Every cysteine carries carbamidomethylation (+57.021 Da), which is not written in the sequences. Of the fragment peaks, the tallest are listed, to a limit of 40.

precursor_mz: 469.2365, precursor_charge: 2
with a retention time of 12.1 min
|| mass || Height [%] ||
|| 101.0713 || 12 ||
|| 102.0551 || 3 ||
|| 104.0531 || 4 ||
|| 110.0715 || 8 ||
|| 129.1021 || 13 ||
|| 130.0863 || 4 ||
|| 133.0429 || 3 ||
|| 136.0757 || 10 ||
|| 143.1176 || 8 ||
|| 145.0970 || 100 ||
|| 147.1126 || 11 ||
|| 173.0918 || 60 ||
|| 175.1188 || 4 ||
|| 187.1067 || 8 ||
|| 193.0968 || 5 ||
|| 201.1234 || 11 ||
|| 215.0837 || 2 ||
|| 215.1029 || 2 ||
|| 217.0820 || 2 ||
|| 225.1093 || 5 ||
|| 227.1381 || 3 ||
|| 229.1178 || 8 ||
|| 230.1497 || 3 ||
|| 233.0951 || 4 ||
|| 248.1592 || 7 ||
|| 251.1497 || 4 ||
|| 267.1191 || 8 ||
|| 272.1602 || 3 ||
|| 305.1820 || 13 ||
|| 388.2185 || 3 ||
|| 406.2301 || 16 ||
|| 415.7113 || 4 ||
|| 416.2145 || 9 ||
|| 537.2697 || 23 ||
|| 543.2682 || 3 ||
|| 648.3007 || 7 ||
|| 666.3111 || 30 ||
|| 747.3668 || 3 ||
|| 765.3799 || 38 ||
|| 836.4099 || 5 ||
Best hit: TAVEMTGTK
Probability correct: 99%
Mods: none
Molecular formula: C38H68N10O15S
Precursor mass error: -0.2 ppm
Cleavages seen: 8 of 8
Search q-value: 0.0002
Observed mass: 936.458 Da
Identified fragments:
E immonium: 102.0551
M immonium: 104.0531
y1-H2O: 129.1021
y1-NH3: 130.0863
a2: 145.0970
y1: 147.1126
b2: 173.0918
VE-CO internal: 201.1234
MT-H2O internal: 215.0837
VE internal: 229.1178
y2-H2O: 230.1497
MT internal: 233.0951
y2: 248.1592
b3: 272.1602
y3: 305.1820
y4-H2O: 388.2185
y4: 406.2301
y5: 537.2697
y6-H2O: 648.3007
y6: 666.3111
y7-H2O: 747.3668
y7: 765.3799
y8: 836.4099

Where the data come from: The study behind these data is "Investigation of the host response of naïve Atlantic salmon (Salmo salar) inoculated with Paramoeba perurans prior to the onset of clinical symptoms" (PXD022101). Species sampled: Salmo salar. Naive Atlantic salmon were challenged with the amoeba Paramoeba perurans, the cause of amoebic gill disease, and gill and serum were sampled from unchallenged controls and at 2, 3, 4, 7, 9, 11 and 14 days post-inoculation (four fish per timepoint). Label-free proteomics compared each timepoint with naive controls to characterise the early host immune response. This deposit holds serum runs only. Proteins were proteolysed with trypsin. Tandem mass spectra were obtained on Q Exactive by means of HCD fragmentation.